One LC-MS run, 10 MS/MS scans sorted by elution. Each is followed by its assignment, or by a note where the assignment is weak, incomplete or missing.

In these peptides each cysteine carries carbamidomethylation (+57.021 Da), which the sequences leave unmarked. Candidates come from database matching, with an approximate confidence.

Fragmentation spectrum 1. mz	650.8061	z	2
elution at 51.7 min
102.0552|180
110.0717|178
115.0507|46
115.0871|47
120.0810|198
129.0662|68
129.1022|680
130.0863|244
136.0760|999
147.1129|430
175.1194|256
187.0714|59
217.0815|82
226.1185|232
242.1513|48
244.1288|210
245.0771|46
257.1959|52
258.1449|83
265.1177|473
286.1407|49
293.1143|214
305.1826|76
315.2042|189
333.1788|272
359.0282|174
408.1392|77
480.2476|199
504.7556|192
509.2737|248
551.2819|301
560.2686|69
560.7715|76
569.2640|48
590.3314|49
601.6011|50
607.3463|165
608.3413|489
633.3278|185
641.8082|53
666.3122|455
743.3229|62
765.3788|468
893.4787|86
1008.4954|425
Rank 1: YEDKVDAFGEK (99%)
Residues the ladder does not order: Y1-E2, G9-E10
What each peak is: 102.0552 immonium E; 120.0810 immonium F; 129.1022 y(1)-H2O; 130.0863 y(1)-NH3; 136.0760 immonium Y; 147.1129 y(1); 187.0714 internal DA; 217.0815 internal ED-CO; 244.1288 internal DK; 245.0771 internal ED; 258.1449 y(2)-H2O; 265.1177 a(2); 286.1407 internal VDA; 293.1143 b(2); 333.1788 y(3); 408.1392 b(3); 480.2476 y(4); 504.7556 y(9)^2; 551.2819 y(5); 560.2686 y(10)-H2O^2; 560.7715 y(10)-NH3^2; 641.8082 parent-H2O^2; 666.3122 y(6); 765.3788 y(7); 893.4787 y(8); 1008.4954 y(9)

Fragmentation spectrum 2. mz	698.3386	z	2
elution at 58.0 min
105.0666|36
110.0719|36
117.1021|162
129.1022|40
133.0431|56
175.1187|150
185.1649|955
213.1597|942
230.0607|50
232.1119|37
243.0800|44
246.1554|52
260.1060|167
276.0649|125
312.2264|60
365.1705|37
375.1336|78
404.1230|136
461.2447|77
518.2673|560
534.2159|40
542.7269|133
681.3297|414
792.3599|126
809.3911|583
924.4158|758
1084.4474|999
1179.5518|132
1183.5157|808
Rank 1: LVVCDQYGSQAR (99%)
Residues the ladder does not order: L1-V2, S9-Q10
What each peak is: 133.0431 immonium C(cam); 175.1187 y(1); 185.1649 a(2); 213.1597 b(2); 232.1119 internal VC-CO; 246.1554 y(2); 260.1060 internal VC; 276.0649 internal CD; 312.2264 b(3); 375.1336 internal VCD; 404.1230 internal CDQ; 461.2447 y(4); 518.2673 y(5); 534.2159 y(9)-NH3^2; 542.7269 y(9)^2; 681.3297 y(6); 792.3599 y(7)-NH3; 809.3911 y(7); 924.4158 y(8); 1084.4474 y(9); 1183.5157 y(10)

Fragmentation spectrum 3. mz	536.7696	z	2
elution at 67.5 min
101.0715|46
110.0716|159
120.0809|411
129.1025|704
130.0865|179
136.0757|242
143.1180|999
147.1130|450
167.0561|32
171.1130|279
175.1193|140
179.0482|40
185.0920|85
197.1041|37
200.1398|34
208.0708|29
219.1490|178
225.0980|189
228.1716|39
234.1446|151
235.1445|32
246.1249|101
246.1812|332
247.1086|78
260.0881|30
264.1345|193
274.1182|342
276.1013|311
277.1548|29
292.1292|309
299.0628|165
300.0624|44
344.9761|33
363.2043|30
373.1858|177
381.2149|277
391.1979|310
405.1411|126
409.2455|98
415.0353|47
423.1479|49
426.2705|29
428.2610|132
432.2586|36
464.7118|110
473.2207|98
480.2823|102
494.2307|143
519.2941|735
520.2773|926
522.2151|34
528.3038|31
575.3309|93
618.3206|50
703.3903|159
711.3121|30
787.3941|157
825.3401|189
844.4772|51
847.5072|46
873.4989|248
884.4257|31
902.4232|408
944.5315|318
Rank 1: AVDGSYVFSK (99%)
Residues the ladder does not order: A1-V2, G4-Y6
What each peak is: 120.0809 immonium F; 129.1025 y(1)-H2O; 130.0865 y(1)-NH3; 136.0757 immonium Y; 143.1180 a(2); 147.1130 y(1); 171.1130 b(2); 234.1446 y(2); 260.0881 internal DGS; 363.2043 y(3)-H2O; 381.2149 y(3); 480.2823 y(4); 787.3941 y(7); 884.4257 y(8)-H2O; 902.4232 y(8)

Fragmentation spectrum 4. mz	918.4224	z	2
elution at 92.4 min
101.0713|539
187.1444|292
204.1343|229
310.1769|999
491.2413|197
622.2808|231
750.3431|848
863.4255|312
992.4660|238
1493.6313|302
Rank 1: TLQEENEEIGAMASEGK (90%)
Residues the ladder does not order: T1-Q3, E4-E7, G10-A11, A13-E15, G16-K17
What each peak is: 101.0713 immonium Q; 187.1444 a(2); 204.1343 y(2); 491.2413 y(5); 622.2808 y(6); 750.3431 y(8); 863.4255 y(9); 992.4660 y(10); 1493.6313 y(14)

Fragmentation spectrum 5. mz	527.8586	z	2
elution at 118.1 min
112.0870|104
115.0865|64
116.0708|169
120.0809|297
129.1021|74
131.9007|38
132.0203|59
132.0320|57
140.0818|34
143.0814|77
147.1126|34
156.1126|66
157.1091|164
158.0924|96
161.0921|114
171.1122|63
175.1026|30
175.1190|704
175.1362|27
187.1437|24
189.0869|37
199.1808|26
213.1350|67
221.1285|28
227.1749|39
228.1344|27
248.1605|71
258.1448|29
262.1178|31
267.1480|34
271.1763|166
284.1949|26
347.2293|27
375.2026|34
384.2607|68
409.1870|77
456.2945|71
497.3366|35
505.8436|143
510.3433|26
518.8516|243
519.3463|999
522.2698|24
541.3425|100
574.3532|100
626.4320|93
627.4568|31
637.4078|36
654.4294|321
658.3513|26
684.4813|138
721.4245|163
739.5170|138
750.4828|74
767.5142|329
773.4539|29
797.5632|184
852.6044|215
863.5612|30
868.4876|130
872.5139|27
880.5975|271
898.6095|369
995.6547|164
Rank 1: RTLGLLLLR (99%)
Residues the ladder does not order: none
What each peak is: 112.0870 immonium R-NH3; 157.1091 y(1)-H2O; 158.0924 y(1)-NH3; 171.1122 internal LG; 175.1190 y(1); 199.1808 internal LL-CO; 227.1749 internal LL; 271.1763 b(5)^2; 284.1949 internal LGL; 384.2607 b(7)^2; 518.8516 parent-H2O^2; 519.3463 parent-NH3^2; 541.3425 b(5); 626.4320 a(6); 627.4568 y(5); 637.4078 b(6)-NH3; 654.4294 b(6); 684.4813 y(6); 739.5170 a(7); 750.4828 b(7)-NH3; 767.5142 b(7); 797.5632 y(7); 852.6044 a(8); 880.5975 b(8); 898.6095 y(8)
Further peaks fit a co-eluting peptide: STFFNIVTK [z=2] - 147.1126 y(1); 189.0869 b(2); 248.1605 y(2); 347.2293 y(3); 574.3532 y(5); 721.4245 y(6); 868.4876 y(7)

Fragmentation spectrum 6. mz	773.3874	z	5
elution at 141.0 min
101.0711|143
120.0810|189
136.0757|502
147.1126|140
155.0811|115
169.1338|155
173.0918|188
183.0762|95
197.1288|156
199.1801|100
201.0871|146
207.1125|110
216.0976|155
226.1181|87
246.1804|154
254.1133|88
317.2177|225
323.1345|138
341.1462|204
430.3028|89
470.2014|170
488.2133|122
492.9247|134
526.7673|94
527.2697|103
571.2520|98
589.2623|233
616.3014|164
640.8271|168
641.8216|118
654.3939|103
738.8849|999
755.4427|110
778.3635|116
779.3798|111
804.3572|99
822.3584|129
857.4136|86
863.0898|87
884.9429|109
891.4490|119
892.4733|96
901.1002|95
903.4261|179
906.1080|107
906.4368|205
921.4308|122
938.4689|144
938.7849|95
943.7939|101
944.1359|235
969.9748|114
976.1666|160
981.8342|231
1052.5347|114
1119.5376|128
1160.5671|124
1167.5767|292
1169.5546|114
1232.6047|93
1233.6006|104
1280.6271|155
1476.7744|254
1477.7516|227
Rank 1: EAASFTSQVIIMNHPGQIGNGYAPVLDCHTSHIAVK (90%)
Residues the ladder does not order: E1-A2, A3-Q8, M12-Q17, G19-A23, P24-V25, C28-H29, S31-H32
What each peak is: 101.0711 immonium Q; 120.0810 immonium F; 136.0757 immonium Y; 147.1126 y(1); 155.0811 internal PG; 169.1338 internal PV-CO; 173.0918 a(2); 183.0762 b(2)-H2O; 197.1288 internal PV; 201.0871 b(2); 216.0976 internal SQ; 246.1804 y(2); 254.1133 b(3)-H2O; 317.2177 y(3); 341.1462 b(4)-H2O; 430.3028 y(4); 488.2133 b(5)-H2O; 492.9247 y(13)^3; 526.7673 y(9)^2; 527.2697 y(9)^2+i; 589.2623 b(6)-H2O; 640.8271 y(11)^2; 654.3939 y(6); 738.8849 y(13)^2; 755.4427 y(7); 804.3572 b(8)-H2O; 822.3584 b(8); 903.4261 b(9)-H2O; 906.1080 y(25)^3; 906.4368 b(17)^2; 921.4308 b(9); 943.7939 y(26)^3; 944.1359 y(26)^3+i; 969.9748 y(18)^2; 1052.5347 y(9); 1167.5767 y(10); 1233.6006 b(24)-H2O^2; 1280.6271 y(11); 1476.7744 y(13)

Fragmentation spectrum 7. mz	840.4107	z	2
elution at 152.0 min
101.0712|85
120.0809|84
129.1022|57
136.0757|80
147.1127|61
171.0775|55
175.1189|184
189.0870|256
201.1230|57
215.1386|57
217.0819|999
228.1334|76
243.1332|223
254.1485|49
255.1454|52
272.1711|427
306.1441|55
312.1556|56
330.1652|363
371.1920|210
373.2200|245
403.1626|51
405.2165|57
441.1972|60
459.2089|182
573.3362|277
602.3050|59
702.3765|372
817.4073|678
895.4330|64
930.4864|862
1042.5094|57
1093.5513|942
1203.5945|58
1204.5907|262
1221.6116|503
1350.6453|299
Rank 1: SELEQYLDESLTPR (99%)
Residues the ladder does not order: S1-E2, S10-L11
What each peak is: 101.0712 immonium Q; 136.0757 immonium Y; 175.1189 y(1); 189.0870 a(2); 201.1230 internal SL; 215.1386 internal LT; 217.0819 b(2); 243.1332 internal EL; 255.1454 y(2)-NH3; 272.1711 y(2); 312.1556 b(3)-H2O; 330.1652 b(3); 371.1920 internal LEQ; 373.2200 y(3); 405.2165 internal QYL; 441.1972 b(4)-H2O; 459.2089 b(4); 573.3362 y(5); 602.3050 y(10)-H2O^2; 702.3765 y(6); 817.4073 y(7); 930.4864 y(8); 1093.5513 y(9); 1203.5945 y(10)-H2O; 1204.5907 y(10)-NH3; 1221.6116 y(10); 1350.6453 y(11)

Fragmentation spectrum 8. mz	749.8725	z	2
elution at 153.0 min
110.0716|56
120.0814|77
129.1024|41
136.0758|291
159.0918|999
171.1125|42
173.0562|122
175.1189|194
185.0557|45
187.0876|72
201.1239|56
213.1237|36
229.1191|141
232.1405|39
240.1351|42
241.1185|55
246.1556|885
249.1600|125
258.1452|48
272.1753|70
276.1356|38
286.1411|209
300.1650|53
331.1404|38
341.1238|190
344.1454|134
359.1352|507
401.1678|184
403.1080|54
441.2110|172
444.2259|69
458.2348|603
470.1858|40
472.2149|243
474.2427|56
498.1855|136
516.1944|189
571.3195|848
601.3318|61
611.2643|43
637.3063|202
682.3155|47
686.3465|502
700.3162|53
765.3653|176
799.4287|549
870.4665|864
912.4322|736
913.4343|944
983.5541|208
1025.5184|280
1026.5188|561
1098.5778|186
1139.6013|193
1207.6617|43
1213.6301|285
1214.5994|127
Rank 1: DGLDDLALDIPDAR (99%)
Residues the ladder does not order: D1-G2, P11-D12
What each peak is: 171.1125 internal GL; 173.0562 b(2); 175.1189 y(1); 201.1239 internal LD-CO; 229.1191 internal LD; 246.1556 y(2); 258.1452 a(3); 286.1411 b(3); 344.1454 internal LDD; 401.1678 b(4); 441.2110 y(4)-NH3; 458.2348 y(4); 498.1855 b(5)-H2O; 516.1944 b(5); 571.3195 y(5); 611.2643 b(6)-H2O; 686.3465 y(6); 700.3162 b(7); 799.4287 y(7); 870.4665 y(8); 983.5541 y(9); 1098.5778 y(10)

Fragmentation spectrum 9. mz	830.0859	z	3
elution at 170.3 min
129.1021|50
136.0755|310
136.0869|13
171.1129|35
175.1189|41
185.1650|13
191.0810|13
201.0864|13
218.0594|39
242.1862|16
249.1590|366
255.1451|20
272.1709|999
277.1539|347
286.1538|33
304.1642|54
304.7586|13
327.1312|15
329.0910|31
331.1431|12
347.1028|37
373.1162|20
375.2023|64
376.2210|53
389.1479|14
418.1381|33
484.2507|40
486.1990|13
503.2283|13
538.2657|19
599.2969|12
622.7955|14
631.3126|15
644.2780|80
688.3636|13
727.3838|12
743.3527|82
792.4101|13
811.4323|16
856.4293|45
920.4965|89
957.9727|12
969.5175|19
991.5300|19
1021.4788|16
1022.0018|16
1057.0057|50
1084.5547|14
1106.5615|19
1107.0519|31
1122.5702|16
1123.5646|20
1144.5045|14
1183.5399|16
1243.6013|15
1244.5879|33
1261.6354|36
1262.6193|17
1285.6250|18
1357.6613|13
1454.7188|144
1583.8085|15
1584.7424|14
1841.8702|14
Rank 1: YLVAQGCIKPLCDLLVCPDPR via the M+1 peak (60%); or YMVEQGVVKPLCDLLVCPDPR (30%)
Different peptides fit this precursor.
What each peak is (top candidate): 136.0755 immonium Y; 171.1129 internal VA; 175.1189 y(1); 218.0594 internal GC; 242.1862 internal IK; 249.1590 a(2); 255.1451 y(2)-NH3; 272.1709 y(2); 277.1539 b(2); 331.1431 internal GCI; 373.1162 internal CPD; 376.2210 b(3); 389.1479 internal LCD; 484.2507 y(4); 486.1990 internal PLCD; 622.7955 y(10)^2; 644.2780 y(5); 743.3527 y(6); 856.4293 y(7); 969.5175 y(8); 1084.5547 y(9); 1244.5879 y(10); 1357.6613 y(11); 1454.7188 y(12)

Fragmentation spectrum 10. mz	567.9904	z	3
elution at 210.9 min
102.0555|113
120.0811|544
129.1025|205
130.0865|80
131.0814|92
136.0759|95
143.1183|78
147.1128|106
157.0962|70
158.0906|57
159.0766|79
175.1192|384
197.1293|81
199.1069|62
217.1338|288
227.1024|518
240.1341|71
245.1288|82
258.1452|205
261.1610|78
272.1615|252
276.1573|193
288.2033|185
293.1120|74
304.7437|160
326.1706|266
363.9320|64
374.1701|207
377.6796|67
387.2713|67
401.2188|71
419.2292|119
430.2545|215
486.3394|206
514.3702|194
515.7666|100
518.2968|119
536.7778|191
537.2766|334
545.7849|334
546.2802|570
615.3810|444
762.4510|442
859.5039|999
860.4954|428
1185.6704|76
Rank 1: SALFVPEVPFEVLVR (98%)
Residues the ladder does not order: S1-A2, P6-V8, L13-V14
What each peak is: 102.0555 immonium E; 120.0811 immonium F; 131.0814 a(2); 158.0906 y(1)-NH3; 159.0766 b(2); 175.1192 y(1); 197.1293 internal VP; 199.1069 internal PE-CO; 217.1338 internal PF-CO; 227.1024 internal PE; 245.1288 internal PF; 261.1610 internal LF; 272.1615 b(3); 326.1706 internal VPE; 374.1701 internal PFE; 387.2713 y(3); 401.2188 b(4)-H2O; 419.2292 b(4); 430.2545 y(7)^2; 486.3394 y(4); 518.2968 b(5); 615.3810 y(5); 762.4510 y(6); 859.5039 y(7)

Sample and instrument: Peptides were generated by digestion with trypsin. Acquisition instrument: Q Exactive.